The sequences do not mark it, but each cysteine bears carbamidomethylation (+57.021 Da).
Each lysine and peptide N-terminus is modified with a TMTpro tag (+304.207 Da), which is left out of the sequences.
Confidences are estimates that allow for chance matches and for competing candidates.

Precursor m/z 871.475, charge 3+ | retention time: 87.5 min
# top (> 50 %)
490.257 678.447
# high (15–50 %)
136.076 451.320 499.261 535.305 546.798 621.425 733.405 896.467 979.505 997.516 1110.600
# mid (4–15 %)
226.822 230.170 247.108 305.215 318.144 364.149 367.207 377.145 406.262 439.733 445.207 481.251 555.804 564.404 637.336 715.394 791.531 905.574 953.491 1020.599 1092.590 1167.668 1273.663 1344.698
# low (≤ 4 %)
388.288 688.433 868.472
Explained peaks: 678.447: y(4), 451.320: y(1), 1110.600: b(7), 535.305: b(2), 997.516: b(6), 979.505: b(6)-H2O, 733.405: b(4), 621.425: y(3), 136.076: immonium Y, 896.467: b(5), 1273.663: b(8), 564.404: y(2), 791.531: y(5), 715.394: b(4)-H2O, 1020.599: y(7), 1344.698: b(9), 1092.590: b(7)-H2O, 905.574: y(6), 406.262: b(1), 377.145: int. FDN, 1167.668: y(8), 364.149: int. TFD, 305.215: cleaved tag, 868.472: a(5)
Match: TEPTYTLYATFDNIGGLK [0.65]; or TEPTYTIYATFDNIGGLK [0.35]
Measured neutral mass: 2611.403 Da

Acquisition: The proteins underwent trypsin digestion. Instrument for these spectra: Orbitrap Fusion Lumos.